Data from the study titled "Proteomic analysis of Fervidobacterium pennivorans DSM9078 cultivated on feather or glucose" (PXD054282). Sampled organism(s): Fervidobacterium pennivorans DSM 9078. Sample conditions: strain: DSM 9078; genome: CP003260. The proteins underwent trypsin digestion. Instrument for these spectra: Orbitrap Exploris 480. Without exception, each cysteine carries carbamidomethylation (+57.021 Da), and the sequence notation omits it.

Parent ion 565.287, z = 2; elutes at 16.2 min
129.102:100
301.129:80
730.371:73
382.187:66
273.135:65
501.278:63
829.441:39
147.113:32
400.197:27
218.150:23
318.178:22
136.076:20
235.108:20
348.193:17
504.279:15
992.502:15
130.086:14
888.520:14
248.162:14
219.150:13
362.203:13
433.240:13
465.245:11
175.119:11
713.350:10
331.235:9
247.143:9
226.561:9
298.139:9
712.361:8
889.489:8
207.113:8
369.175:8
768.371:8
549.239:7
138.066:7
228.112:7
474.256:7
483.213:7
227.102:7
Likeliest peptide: HYVPEAANTK
Conf.: almost certain
Modifications: none
Theoretical neutral mass: 1128.5564 Da
Intensity explained: 70%
Organism: Fervidobacterium pennivorans
Measured neutral mass: 1128.559 Da
Peptide ends: one end was not made by the enzyme
Peak assignments: 129.102 = y1-H2O; 130.086 = y1-NH3; 136.076 = imm. Y; 147.113 = y1; 227.102 = internal PE; 248.162 = y2; 273.135 = a2; 298.139 = internal PEA; 301.129 = b2; 362.203 = y3; 369.175 = internal PEAA; 382.187 = b3-H2O; 400.197 = b3; 433.240 = y4; 504.279 = y5; 712.361 = y7-H2O; 713.350 = y7-NH3; 730.371 = y7; 768.371 = b7; 829.441 = y8; 992.502 = y9